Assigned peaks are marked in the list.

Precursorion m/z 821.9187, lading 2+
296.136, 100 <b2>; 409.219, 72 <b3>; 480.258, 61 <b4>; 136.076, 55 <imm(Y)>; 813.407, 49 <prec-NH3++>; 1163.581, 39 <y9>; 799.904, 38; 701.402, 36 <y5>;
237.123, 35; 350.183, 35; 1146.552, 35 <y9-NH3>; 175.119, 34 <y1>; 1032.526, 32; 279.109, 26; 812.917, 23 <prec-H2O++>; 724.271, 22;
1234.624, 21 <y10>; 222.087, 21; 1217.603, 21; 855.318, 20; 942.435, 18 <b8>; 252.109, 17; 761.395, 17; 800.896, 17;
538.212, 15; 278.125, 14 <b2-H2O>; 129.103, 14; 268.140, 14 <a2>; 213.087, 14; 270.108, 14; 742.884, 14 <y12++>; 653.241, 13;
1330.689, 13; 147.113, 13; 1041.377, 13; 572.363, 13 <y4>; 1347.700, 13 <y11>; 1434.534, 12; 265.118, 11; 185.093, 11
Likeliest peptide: (cam)-THLAPYSDELRQR (confidence 0.70)
Neutral mass: 1641.823 Da

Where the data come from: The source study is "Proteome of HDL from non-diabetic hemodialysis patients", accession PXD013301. Sample source (organism): Homo sapiens. Sample conditions: material: HDL from plasma; clinical group: hemodialysis, non-diabetic. Protease: trypsin. The mass spectrometer was Q Exactive.